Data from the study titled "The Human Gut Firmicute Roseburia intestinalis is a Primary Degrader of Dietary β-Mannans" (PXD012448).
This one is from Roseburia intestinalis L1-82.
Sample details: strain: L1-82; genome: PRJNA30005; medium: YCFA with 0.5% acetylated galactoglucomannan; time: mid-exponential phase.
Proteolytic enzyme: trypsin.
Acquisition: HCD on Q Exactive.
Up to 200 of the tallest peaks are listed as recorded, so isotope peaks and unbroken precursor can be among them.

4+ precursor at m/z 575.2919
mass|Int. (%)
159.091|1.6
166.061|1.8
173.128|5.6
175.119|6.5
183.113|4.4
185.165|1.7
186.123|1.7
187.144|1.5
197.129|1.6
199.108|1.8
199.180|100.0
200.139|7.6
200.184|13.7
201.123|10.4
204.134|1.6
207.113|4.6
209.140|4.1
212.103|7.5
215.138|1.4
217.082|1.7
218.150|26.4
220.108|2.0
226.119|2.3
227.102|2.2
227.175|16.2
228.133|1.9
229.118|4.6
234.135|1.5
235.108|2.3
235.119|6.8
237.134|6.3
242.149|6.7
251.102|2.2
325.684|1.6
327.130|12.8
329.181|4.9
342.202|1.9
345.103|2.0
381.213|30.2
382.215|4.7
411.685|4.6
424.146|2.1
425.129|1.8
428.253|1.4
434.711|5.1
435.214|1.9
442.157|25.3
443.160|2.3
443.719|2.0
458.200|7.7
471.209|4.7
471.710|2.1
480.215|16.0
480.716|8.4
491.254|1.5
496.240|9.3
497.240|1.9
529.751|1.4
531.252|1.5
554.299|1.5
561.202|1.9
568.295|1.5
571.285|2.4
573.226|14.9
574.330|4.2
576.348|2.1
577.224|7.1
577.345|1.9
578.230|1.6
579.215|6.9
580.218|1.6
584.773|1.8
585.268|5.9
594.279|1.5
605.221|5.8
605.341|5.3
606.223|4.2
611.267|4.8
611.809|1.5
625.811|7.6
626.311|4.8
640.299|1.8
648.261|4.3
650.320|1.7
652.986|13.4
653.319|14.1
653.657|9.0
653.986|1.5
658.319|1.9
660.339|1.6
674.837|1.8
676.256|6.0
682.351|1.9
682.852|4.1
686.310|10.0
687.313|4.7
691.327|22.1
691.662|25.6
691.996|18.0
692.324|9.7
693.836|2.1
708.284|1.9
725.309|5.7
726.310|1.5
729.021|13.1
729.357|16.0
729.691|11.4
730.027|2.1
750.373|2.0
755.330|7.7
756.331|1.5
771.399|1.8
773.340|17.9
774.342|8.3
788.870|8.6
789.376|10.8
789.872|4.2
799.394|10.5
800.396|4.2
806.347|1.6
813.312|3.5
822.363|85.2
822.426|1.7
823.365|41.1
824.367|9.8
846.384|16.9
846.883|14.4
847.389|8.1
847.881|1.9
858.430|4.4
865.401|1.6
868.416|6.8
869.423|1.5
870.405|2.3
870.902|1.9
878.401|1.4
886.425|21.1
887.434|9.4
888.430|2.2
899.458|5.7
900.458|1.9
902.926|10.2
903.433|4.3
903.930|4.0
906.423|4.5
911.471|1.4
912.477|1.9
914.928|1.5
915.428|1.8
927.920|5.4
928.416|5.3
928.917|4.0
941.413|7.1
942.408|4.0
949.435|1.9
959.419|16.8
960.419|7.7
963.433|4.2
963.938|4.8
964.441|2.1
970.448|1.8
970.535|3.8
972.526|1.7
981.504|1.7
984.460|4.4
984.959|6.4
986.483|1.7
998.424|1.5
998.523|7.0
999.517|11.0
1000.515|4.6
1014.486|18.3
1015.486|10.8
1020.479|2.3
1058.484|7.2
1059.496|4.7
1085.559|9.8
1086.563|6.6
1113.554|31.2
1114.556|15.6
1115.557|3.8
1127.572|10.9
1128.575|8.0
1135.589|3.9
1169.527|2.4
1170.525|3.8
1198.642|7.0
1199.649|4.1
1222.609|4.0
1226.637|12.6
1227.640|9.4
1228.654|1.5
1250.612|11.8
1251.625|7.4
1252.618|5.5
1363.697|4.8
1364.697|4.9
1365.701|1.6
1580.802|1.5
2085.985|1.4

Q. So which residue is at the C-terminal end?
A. Lysine [K].

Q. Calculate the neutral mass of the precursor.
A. The neutral mass is 2297.138 Da, from (m/z − 1.00728) × 4.

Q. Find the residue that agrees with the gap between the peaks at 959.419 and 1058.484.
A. The gap comes to 99.065. The residue that fits is valine (V), residue mass 99.068.

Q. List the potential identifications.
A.
- IIDARDDLSIQVHPNDDYAK, probability 99%

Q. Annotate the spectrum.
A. a2 = 199.180, y7 = 822.363, y7 iso1 = 823.365, y3 = 381.213, y2 = 218.150, y18+++ iso1 = 691.662, int(PNDD) = 442.157, y18+++ = 691.327, y18+++ iso2 = 691.996, y8 = 959.419, b2 = 227.175, y19+++ iso1 = 729.357, y8++ = 480.215, y17+++ iso1 = 653.319, a2 iso1 = 200.184, y17+++ = 652.986, y19+++ = 729.021, int(PND) = 327.130, y19+++ iso2 = 729.691, b9 = 999.517, b7 = 799.394, y2-NH3 = 201.123, y7 iso2 = 824.367, y18+++ iso3 = 692.324, y4 = 496.240, y17+++ iso2 = 653.657, y8++ iso1 = 480.716, y8 iso1 = 960.419, int(DARD) = 458.200, y2-H2O = 200.139, int(PN) = 212.103, y9 = 1058.484, y8-H2O = 941.413, int(HP) = 235.119, int(IQ) = 242.149, int(VH) = 237.134, int(PNDDYA) = 676.256, y10-NH3++ = 585.268, int(PNDDY) = 605.221, y6 = 725.309, int(SIQ) = 329.181, y5 = 611.267, y9 iso1 = 1059.496, y3 iso1 = 382.215, y8-H2O++ = 471.209, int(YA-CO) = 207.113, int(ID) = 229.118, y7++ = 411.685, b9 iso1 = 1000.515, b7 iso1 = 800.396, int(PNDDY) iso1 = 606.223, int(VH-CO) = 209.140, y10-NH3 = 1169.527, int(PNDD) iso1 = 443.160, int(YA) = 235.108, y19+++ iso3 = 730.027, y12++ = 693.836, y8-H2O++ iso1 = 471.710, int(NDD) = 345.103, y13++ = 750.373, b3 = 342.202, int(QV) = 228.133, b8 = 912.477, y6-NH3 = 708.284, y4 iso1 = 497.240, a7 = 771.399, y10-H2O++ = 584.773, b9-H2O = 981.504, y11++ = 650.320, y15++ = 865.401, y17+++ iso3 = 653.986, b9-H2O++ = 491.254, y6 iso1 = 726.310, int(SIQV) = 428.253, y9++ = 529.751